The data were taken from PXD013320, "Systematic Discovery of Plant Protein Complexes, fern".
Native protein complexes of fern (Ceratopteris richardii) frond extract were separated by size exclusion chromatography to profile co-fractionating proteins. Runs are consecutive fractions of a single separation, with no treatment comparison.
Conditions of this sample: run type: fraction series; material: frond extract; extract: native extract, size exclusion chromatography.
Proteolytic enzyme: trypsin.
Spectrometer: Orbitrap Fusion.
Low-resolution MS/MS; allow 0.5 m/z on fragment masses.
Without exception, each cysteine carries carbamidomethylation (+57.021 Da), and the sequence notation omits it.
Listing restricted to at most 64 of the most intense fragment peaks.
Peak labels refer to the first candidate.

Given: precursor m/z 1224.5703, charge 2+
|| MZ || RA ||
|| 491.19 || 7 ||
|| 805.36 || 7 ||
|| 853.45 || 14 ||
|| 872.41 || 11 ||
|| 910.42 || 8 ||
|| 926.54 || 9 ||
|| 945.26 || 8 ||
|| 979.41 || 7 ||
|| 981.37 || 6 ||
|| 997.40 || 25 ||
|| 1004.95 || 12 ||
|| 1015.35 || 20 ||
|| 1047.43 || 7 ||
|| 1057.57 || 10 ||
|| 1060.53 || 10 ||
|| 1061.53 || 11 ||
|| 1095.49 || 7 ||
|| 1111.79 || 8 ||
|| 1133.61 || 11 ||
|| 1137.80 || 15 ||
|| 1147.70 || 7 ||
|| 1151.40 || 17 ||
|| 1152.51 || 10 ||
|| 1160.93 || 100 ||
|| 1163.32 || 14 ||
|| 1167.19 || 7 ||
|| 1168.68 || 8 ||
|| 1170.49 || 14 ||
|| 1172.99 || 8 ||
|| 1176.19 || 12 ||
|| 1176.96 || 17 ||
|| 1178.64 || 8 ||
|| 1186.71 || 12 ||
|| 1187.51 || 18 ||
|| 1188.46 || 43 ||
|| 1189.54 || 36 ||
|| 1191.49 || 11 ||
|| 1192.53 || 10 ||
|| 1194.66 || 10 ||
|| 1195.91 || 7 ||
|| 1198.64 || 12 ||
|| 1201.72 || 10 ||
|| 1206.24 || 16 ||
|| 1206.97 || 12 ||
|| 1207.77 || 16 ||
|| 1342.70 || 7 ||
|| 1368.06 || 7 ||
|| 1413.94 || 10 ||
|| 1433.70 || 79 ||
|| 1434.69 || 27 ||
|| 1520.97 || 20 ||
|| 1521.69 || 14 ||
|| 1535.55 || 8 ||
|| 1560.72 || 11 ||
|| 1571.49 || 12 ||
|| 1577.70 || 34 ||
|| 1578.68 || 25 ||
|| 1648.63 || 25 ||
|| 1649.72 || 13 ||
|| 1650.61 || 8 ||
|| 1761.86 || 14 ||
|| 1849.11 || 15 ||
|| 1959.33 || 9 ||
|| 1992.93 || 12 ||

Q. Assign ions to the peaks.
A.
ion	m/z
y8	945.26
y9 +D	1060.53
y12 +PFE	1433.70
y14 +GS	1577.70
y15 +A	1648.63
y16 +L	1761.86
y17 +S	1849.11
y19 +GS	1992.93
y20²⁺ +E	1061.53
y22²⁺ +PT	1160.93
b12	1015.35
y14-NH3	1560.72
b10-H2O	853.45
b11-H2O	910.42
b13-NH3	1095.49
b12-H2O or y19²⁺	997.40
y12 isotope	1434.69
y14 isotope	1578.68
y15 isotope	1649.72

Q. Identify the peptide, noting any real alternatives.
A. GAPTEGSSLAGSPFEDNSNEIVNR (very high, 99%)